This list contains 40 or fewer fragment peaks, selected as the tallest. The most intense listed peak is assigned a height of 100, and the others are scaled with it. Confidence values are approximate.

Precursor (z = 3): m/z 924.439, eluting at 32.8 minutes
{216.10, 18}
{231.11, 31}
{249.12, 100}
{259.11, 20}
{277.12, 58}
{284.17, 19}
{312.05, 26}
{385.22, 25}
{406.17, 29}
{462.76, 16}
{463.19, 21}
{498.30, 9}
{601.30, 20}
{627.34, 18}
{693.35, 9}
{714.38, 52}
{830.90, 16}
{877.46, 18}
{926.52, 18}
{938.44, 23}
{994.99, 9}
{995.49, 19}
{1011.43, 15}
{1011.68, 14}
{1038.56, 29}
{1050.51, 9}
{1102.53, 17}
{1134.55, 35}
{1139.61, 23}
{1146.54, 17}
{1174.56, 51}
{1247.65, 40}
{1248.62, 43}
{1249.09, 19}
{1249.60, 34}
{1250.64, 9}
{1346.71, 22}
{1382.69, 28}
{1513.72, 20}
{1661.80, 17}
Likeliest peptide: EFFGSSQLSQFMDQTNPLSEITHK
ID confidence: almost certain
Molecular formula: C122H183N31O41S
Calculated monoisotopic mass: 2770.2908 Da
Share of listed intensity explained: 63%
Backbone bonds with an ion: 16 of 23
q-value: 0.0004
Source protein: DNA-directed RNA polymerase subunit beta (rpoB, B8GZW7)
Location: 512-535
Organism: Caulobacter vibrioides
Order not shown by the fragments: E1-F2, G4-S5, S6-Q7, S9-Q10, D13-Q14, P17-L18, H23-K24
Identified fragments: 249.12 (a2); 277.12 (b2); 714.38 (y6); 1174.56 (y21²⁺); 406.17 (b3-H2O); 1038.56 (y9); 1382.69 (y12); 385.22 (y3); 938.44 (y16²⁺); 1139.61 (y10); 463.19 (b4-H2O); 1513.72 (y13); 259.11 (b2-H2O); 995.49 (y17²⁺ isotope); 284.17 (y2); 216.10 (SQ internal); 627.34 (y5); 1102.53 (y19²⁺); 462.76 (y8²⁺); 830.90 (y14²⁺); 1250.64 (y11-NH3); 1050.51 (y18-NH3²⁺); 498.30 (y4); 994.99 (y17²⁺)
Apparently also in the isolation window: ALMGEVIEQALNETTTK, 2+, precursor 924.47. Ions: 601.30 (b6); 877.46 (y8); 1247.65 (y11); 1346.71 (y12)

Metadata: The origin of the sample is Caulobacter vibrioides NA1000. Recorded for this sample: strain: NA1000; material: cells; genotype: wild type; time: exponential phase; medium: PYE; extract: SCX fraction, IMAC phosphopeptide enrichment. Cleaved with trypsin. Setup: Q Exactive, HCD.